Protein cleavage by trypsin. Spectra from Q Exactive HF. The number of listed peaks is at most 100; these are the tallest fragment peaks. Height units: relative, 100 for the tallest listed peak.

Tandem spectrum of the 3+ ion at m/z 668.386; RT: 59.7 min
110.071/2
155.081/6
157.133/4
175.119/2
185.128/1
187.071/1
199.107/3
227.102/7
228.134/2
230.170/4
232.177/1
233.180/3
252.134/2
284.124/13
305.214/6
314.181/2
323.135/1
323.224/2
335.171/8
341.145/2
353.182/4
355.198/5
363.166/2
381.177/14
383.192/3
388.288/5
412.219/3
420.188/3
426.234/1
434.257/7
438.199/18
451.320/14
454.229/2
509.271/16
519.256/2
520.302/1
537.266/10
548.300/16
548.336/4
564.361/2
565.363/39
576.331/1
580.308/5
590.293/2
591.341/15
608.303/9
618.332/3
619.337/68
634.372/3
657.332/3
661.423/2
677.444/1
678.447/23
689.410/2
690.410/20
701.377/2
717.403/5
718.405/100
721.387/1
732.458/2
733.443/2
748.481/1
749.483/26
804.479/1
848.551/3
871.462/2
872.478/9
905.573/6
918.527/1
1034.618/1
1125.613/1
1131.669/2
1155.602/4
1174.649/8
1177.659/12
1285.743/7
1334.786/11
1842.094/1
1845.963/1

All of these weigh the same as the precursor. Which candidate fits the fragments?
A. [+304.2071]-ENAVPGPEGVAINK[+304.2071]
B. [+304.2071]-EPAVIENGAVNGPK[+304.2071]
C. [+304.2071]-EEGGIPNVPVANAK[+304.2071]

A, namely [+304.2071]-ENAVPGPEGVAINK[+304.2071].

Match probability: 99%
Fragment ions:
| m/z | ion |
|---|---|
| 155.081 | int(PG) |
| 157.133 | int(AI-CO) |
| 185.128 | int(AI) |
| 187.071 | int(EG) |
| 199.107 | int(PE-CO) |
| 227.102 | int(PE) |
| 228.134 | int(IN) |
| 252.134 | int(PGP) |
| 284.124 | int(GPE) |
| 305.214 | whole tag |
| 341.145 | int(GPEG) |
| 381.177 | int(PGPE) |
| 383.192 | int(PEGV) |
| 434.257 | b1 |
| 438.199 | int(PGPEG) |
| 451.320 | y1 |
| 454.229 | int(PEGVA) |
| 520.302 | a2 |
| 537.266 | int(PGPEGV) |
| 548.300 | b2 |
| 548.336 | y2-NH3 |
| 565.363 | y2 |
| 591.341 | a3 |
| 619.337 | b3 |
| 634.372 | y10-H2O++ |
| 661.423 | y3-NH3 |
| 678.447 | y3 |
| 690.410 | a4 |
| 701.377 | b4-NH3 |
| 718.405 | b4 |
| 732.458 | y4-NH3 |
| 749.483 | y4 |
| 848.551 | y5 |
| 872.478 | b6 |
| 905.573 | y6 |
| 1034.618 | y7 |
| 1131.669 | y8 |
| 1155.602 | b9 |
| 1285.743 | y10 |
Further peaks fit a co-eluting peptide: [+304.2071]-SELVANNVTLPAGEQR, charge 3, m/z 668.03; its peaks: y1 175.119, y6 657.332, b4 733.443, b5 804.479, y8 871.462, b6 918.527